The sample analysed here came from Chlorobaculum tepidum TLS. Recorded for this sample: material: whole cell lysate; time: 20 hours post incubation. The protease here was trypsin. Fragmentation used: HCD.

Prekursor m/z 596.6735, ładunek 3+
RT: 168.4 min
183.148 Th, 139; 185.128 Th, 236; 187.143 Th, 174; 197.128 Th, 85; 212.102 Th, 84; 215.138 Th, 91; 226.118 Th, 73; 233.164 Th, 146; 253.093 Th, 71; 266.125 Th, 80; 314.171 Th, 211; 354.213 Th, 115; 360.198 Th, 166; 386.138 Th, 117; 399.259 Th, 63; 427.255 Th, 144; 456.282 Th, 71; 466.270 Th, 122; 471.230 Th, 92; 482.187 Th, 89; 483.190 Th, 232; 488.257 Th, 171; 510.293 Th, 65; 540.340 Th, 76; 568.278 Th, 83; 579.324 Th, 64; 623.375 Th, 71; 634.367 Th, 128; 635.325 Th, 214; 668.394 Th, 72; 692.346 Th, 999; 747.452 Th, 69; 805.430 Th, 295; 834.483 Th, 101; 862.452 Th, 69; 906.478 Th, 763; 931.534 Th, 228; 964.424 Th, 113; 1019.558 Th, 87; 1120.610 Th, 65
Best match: IAELLQTITIGFQGQR
How sure: 0.99
Mass error: +2.5 ppm | Share of listed intensity explained: 64% | Bonds covered: 12 of 15 | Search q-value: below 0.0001 | Protein: Cytidylate kinase (cmk, Q8KFN6) | Position in protein: 67-82
Fragment matches:
185.128	b2+
187.143	TI-CO internal
197.128	TI-H2O internal
215.138	TI internal
314.171	b3+
360.198	y3+
399.259	a4+
427.255	b4+
456.282	LLQT internal
471.230	y4-NH3+
488.257	y4+
540.340	b5+
635.325	y5+
668.394	b6+
692.346	y6+
805.430	y7+
906.478	y8+
1019.558	y9+
1120.610	y10+
Probably co-isolated: LFPSIFQLAR, charge 2, m/z 596.35; its peaks: y5+ 634.367, y6+ 747.452, y7+ 834.483, y8+ 931.534